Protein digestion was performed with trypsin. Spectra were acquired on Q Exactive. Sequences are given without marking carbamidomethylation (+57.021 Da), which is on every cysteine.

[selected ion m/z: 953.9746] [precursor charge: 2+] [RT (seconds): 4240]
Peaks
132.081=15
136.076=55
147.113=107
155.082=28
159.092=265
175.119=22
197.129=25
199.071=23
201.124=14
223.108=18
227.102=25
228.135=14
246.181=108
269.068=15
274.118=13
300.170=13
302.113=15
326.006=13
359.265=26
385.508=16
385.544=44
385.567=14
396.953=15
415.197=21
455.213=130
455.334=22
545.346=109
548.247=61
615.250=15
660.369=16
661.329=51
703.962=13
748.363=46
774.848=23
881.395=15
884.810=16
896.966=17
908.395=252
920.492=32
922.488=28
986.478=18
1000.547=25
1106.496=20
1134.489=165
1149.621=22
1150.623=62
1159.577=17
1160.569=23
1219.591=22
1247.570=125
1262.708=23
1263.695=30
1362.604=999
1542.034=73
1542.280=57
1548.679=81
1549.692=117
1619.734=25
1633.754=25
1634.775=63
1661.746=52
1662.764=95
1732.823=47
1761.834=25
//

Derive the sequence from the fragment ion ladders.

The uncharged mass of the precursor at m/z 953.9746 (2+) is 1905.935 Da.

y series, C-terminal residue first, counted from water plus a proton (19.018):
y1 147.113: +128.095 = K
y2 246.181: +99.068 = V
y3 359.265: +113.084 = L/I
y4 545.346: +186.081 = W
y5 660.369: +115.023 = D
y? 1159.577: +499.208 = a stretch that the mass alone does not identify
End of the y ladder to MH+: 747.36 = a stretch that the mass alone does not identify

b ladder from the N-terminus, baseline proton = 1.007:
b? 548.247: +547.240 = a stretch that the mass alone does not identify
b? 661.329: +113.082 = L/I
b? 748.363: +87.034 = S
b? 908.395: +160.032 = C(+57.02)
b? 1134.489: +226.094 = a gap that fits E + P (order open)
b? 1247.570: +113.081 = L/I
b? 1362.604: +115.034 = D
b? 1548.679: +186.075 = W
b? 1661.746: +113.067 = L/I
From: last b ion; to: whole peptide (MH+ - H2O); difference: 227.19 = a stretch that the mass alone does not identify

The steps fix <gap 547.240>LSC<gap 226.094>LDWLVK, where a mass stands for residues that they leave open. I and L are not distinguished.

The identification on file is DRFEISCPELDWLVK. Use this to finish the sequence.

DRFE accounts for the 547.240 gap (calc. 547.239).
PE accounts for the 226.094 gap (calc. 226.095).
Calculated mass 1905.929 Da; observed 1905.935 Da.

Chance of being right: 0.85
Could also be: DRFEISCPELDWIVK - 0.10
Annotated peaks, taking the likeliest candidate:
* 147.113 = y1
* 246.181 = y2
* 359.265 = y3
* 545.346 = y4
* 660.369 = y5
* 1159.577 = y9
* 548.247 = b4
* 661.329 = b5
* 748.363 = b6
* 908.395 = b7
* 1134.489 = b9
* 1247.570 = b10
* 1362.604 = b11
* 1548.679 = b12
* 774.848 = b12²⁺
* 1661.746 = b13
* 1106.496 = a9
* 201.124 = int. IS
* 227.102 = int. PE
* 274.118 = int. DW-CO
* 300.170 = int. WL
* 302.113 = int. DW
* 415.197 = int. LDW
* 455.213 = int. PELD
* 159.092 = Imm-W
* 1549.692 = b12 iso1